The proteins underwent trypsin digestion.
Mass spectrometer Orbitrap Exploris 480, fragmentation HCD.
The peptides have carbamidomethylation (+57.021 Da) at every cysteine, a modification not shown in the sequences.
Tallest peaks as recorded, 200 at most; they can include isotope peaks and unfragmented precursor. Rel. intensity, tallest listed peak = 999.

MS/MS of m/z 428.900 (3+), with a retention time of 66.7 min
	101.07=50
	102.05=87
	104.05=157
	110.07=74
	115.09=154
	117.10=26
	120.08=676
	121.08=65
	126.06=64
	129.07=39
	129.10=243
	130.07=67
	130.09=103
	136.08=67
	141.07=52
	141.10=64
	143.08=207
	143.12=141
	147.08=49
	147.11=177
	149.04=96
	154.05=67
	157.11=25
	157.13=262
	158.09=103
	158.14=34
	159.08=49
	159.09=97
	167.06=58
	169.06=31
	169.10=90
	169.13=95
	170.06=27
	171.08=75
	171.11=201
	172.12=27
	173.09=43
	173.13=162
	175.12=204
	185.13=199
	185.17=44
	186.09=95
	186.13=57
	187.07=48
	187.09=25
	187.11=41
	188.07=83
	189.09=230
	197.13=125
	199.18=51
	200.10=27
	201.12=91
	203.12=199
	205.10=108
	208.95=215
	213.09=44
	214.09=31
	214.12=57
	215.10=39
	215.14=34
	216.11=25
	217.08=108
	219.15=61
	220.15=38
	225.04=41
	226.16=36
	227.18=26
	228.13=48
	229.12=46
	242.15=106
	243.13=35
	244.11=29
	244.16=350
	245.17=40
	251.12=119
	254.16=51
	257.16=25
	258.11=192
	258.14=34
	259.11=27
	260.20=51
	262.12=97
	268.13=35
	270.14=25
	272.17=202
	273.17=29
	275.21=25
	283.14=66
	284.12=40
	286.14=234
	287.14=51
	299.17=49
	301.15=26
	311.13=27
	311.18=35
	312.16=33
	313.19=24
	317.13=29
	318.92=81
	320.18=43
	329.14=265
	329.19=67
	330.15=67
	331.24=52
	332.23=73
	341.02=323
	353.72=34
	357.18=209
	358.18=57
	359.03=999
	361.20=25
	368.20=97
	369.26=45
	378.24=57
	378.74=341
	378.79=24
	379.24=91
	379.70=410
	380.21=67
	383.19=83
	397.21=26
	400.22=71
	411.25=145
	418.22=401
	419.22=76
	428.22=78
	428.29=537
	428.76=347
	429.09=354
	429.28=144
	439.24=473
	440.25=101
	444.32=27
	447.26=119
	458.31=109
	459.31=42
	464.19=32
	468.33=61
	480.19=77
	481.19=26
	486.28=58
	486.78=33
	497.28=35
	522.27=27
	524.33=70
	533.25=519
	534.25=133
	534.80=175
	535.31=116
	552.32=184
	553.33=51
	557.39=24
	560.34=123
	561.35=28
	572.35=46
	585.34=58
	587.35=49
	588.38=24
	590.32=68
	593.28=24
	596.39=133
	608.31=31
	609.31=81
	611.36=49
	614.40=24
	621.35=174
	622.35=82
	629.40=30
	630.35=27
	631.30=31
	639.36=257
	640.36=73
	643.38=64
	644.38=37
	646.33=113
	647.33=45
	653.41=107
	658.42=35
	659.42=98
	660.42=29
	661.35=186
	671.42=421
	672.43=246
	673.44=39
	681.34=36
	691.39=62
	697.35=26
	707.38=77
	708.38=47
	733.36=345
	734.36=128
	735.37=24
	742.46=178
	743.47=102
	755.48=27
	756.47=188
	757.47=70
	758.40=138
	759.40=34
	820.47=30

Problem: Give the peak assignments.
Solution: 175.12 = y1, 361.20 = y2, 418.22 = y3, 533.25 = y4, 646.33 = y5, 733.36 = y6, 254.16 = b2, 368.20 = b3, 439.24 = b4, 552.32 = b5, 639.36 = b6, 320.18 = b6 2+, 157.11 = y1-H2O, 158.09 = y1-NH3, 621.35 = b6-H2O, 311.18 = b6-H2O 2+, 411.25 = a4, 524.33 = a5, 611.36 = a6, 159.09 = Imm-W, 419.22 = y3 isotope, 440.25 = b4 isotope, 534.25 = y4 isotope, 553.33 = b5 isotope, 622.35 = b6-H2O isotope, 640.36 = b6 isotope, 647.33 = y5 isotope, 734.36 = y6 isotope, 735.37 = y6 2nd isotope

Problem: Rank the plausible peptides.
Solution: RPNALSIDGWR
Probability: 0.99
Apparently also in the isolation window: LAGGVAVIR (2+), giving 185.13 = b2, 242.15 = b3, 299.17 = b4, 458.31 = y4, 671.42 = y7, 742.46 = y8